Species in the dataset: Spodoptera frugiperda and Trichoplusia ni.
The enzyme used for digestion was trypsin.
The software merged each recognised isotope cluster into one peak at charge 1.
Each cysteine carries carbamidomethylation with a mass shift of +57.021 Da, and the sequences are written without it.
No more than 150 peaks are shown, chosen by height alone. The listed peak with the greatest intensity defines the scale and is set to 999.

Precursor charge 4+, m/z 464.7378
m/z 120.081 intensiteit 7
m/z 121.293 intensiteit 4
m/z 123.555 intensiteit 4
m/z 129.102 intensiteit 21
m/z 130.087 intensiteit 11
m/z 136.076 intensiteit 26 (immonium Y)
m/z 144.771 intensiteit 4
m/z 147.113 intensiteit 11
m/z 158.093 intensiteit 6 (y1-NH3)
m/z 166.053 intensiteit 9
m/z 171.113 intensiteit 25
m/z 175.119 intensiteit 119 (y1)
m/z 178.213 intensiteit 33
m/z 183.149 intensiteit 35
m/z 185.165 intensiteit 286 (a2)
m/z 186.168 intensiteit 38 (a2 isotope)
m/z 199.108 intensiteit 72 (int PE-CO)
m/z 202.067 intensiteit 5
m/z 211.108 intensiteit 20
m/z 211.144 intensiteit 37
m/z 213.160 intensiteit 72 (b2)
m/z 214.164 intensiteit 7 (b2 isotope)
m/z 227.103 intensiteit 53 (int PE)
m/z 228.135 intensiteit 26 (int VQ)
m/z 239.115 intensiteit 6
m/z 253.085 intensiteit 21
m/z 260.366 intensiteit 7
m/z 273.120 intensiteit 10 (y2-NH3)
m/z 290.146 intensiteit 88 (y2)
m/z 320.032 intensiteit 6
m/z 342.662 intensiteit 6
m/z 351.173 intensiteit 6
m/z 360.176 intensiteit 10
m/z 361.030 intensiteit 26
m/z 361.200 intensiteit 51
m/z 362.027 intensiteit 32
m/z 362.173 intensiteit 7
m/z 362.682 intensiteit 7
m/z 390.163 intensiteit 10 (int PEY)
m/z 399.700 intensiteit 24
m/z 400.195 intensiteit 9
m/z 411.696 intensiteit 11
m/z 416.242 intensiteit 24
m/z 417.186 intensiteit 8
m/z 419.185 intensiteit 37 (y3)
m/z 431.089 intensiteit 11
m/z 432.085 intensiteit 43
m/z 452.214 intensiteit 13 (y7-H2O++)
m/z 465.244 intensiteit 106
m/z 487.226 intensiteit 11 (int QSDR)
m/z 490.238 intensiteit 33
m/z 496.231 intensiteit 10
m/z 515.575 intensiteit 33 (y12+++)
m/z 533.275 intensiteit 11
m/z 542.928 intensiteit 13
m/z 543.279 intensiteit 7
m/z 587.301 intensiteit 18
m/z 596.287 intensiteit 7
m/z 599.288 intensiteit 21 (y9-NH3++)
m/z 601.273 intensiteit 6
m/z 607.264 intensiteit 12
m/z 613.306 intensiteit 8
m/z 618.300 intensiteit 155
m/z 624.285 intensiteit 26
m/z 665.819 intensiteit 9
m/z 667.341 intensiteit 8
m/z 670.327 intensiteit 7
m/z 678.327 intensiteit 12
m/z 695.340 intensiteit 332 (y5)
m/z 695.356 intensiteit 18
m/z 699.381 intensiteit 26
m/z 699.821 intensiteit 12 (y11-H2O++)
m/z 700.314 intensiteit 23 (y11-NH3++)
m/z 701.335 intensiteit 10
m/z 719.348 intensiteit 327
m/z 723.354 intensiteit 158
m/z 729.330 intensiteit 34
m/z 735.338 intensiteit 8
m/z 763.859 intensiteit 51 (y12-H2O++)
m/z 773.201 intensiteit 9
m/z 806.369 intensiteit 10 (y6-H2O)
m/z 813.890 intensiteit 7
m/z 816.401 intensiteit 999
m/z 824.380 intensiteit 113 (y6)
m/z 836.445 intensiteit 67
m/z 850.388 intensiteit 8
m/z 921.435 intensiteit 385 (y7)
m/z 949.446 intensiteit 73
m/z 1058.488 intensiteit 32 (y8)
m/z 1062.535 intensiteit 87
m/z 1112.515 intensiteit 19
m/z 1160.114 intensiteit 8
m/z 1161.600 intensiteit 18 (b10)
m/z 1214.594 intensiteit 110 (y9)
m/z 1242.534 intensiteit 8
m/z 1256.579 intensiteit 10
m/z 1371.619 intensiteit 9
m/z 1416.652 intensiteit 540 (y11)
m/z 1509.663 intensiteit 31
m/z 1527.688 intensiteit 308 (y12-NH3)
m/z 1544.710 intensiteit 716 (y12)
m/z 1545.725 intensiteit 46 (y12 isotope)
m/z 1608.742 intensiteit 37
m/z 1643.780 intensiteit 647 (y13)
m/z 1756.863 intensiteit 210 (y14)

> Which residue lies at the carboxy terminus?
Arginine, symbol R.

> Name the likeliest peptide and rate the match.
VIVQSDRHPEYLEDR (confidence 99%)